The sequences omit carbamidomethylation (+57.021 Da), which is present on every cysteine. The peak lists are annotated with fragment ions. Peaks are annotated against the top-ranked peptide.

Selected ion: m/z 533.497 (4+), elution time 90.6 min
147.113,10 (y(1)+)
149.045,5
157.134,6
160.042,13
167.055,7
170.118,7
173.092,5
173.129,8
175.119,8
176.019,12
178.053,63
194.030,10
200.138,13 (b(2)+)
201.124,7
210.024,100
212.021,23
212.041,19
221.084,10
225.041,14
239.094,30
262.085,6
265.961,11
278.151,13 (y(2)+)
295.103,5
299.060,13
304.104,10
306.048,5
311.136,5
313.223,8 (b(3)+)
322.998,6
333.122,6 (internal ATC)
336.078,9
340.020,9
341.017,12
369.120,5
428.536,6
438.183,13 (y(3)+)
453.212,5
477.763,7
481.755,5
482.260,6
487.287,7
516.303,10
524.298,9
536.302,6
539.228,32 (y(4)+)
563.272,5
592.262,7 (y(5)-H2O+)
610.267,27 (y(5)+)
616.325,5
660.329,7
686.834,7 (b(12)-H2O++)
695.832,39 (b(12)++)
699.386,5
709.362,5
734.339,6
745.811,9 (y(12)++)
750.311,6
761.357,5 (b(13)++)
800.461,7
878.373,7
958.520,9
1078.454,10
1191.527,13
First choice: AKLAEQAERYDDMATCMK (near certain)
Formula: C87H143N25O31S3
Matched intensity: 24%
Backbone bonds with an ion: 9 of 17
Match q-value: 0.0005
Order not shown by the fragments: A1-K2, A4-Q6, A7-D12

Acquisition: Species listed for the study: Homo sapiens and Mus musculus. Proteolysis was carried out with trypsin. Which instrument? Q Exactive.